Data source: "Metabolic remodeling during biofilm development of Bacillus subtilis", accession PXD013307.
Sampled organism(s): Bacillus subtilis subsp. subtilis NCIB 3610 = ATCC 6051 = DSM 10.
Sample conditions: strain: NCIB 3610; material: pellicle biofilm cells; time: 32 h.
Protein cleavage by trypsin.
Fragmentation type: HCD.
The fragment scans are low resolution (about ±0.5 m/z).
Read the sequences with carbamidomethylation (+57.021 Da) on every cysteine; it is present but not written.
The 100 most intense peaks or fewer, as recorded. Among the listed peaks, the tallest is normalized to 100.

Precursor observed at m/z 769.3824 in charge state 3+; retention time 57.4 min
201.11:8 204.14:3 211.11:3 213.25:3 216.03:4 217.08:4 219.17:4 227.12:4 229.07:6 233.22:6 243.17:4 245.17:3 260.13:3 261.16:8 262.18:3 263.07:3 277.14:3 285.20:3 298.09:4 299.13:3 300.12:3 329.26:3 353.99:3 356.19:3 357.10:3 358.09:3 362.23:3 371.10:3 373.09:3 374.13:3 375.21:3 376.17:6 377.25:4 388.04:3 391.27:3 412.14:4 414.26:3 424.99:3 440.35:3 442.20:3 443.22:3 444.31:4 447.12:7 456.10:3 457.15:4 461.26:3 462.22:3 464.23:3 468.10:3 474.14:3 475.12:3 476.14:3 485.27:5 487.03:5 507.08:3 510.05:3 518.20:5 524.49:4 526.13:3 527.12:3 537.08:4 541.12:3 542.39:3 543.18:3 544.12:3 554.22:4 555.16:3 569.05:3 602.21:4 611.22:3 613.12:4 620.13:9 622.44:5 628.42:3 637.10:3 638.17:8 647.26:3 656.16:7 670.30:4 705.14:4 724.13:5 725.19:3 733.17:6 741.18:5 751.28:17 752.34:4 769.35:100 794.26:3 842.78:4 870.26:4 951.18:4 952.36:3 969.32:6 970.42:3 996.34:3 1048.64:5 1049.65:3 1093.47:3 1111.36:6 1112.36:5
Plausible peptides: {"EVSQQLGQVLIDSDFEAWGGK": "99%"}
Modified residues: none
Mass error: +1.2 ppm
Protein: Stage II sporulation protein B (spoIIB, P37575)
Location: 229-249
Protein's organism: Bacillus subtilis
Assigned peaks: y2 at 204.14, y3 at 261.16, y4 at 447.12, y5 at 518.20, y6 at 647.26, y7 at 794.26, y9 at 996.34, y10 at 1111.36, b2 at 229.07, b8 at 870.26, b9 at 969.32, b12^2 at 656.16, b3-H2O at 298.09, b5-H2O at 554.22, a2 at 201.11, b9+i at 970.42, y10+i at 1112.36